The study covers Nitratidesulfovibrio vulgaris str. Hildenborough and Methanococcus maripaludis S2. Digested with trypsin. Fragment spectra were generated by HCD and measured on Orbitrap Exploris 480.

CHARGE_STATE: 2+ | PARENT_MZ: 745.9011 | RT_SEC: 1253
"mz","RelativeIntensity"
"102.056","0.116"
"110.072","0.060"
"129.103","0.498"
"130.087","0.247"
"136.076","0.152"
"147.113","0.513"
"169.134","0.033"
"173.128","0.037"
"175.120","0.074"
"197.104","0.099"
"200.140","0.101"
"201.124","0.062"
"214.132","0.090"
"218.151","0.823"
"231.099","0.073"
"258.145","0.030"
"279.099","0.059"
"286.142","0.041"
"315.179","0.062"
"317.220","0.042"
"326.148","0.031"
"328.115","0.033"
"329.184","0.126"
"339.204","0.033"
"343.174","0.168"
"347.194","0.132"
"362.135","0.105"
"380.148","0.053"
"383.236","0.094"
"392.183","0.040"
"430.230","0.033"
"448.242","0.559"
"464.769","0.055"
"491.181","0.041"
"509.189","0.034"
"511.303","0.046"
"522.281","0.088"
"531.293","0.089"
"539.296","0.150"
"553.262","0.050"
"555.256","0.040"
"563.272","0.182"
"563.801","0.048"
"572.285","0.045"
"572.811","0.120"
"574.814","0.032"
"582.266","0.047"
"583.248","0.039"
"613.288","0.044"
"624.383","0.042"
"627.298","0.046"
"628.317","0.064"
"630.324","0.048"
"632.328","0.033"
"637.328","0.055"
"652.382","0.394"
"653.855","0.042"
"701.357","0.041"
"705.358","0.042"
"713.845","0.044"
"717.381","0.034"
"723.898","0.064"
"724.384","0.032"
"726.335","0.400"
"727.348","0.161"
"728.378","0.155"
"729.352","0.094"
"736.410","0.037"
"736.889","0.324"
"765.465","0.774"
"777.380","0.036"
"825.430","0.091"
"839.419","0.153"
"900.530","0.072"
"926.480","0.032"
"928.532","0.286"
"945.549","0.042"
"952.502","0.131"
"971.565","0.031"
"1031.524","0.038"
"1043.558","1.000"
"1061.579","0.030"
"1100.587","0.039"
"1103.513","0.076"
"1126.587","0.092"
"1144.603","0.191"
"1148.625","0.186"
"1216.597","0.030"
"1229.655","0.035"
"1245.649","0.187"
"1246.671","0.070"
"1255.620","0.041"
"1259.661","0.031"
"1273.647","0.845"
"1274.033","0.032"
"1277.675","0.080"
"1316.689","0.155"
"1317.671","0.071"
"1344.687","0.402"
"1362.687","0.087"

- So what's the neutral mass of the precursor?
  Computed: 1489.788 Da. Method: (m/z − 1.00728) × 2.

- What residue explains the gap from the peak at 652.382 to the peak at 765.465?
  Observed difference: 113.083. Matching residue: leucine or isoleucine (L/I). Residue mass: 113.084.

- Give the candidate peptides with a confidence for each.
  - GREPVLIYDTEAK, very high, 99%

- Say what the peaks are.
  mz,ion
102.056,E immonium
129.103,y1-H2O
130.087,y1-NH3
136.076,Y immonium
147.113,y1
197.104,b2-NH3
200.140,y2-H2O
201.124,y2-NH3
214.132,b2
218.151,y2
231.099,internal TE
279.099,internal YD
315.179,a3
326.148,b3-NH3
329.184,y3-H2O
343.174,b3
347.194,y3
362.135,internal YDT-H2O
380.148,internal YDT
383.236,b7^2
392.183,internal IYD
430.230,y4-H2O
448.242,y4
464.769,b8^2
509.189,internal YDTE
511.303,a5
522.281,b9^2
539.296,b5
563.272,y5
563.801,b10-H2O^2
572.811,b10^2
574.814,y10^2
624.383,a6
628.317,b11-H2O^2
637.328,b11^2
652.382,b6
726.335,y6
736.889,precursor-H2O^2
765.465,b7
839.419,y7
900.530,a8
928.532,b8
952.502,y8
1043.558,b9
1126.587,b10-H2O
1144.603,b10
1148.625,y10
1245.649,a11
1259.661,y11-H2O
1273.647,b11
1277.675,y11
1316.689,a12
1344.687,b12

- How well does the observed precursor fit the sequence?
  Calc. m/z 745.8961, error +6.7 ppm.

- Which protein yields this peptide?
  ATP-dependent Clp protease ATP-binding subunit ClpX (clpX, Q72CE7, Nitratidesulfovibrio vulgaris), residues 402 to 414.

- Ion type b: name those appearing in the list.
  b2, b3, b5, b6, b7, b8, b9, b10, b11 and b12.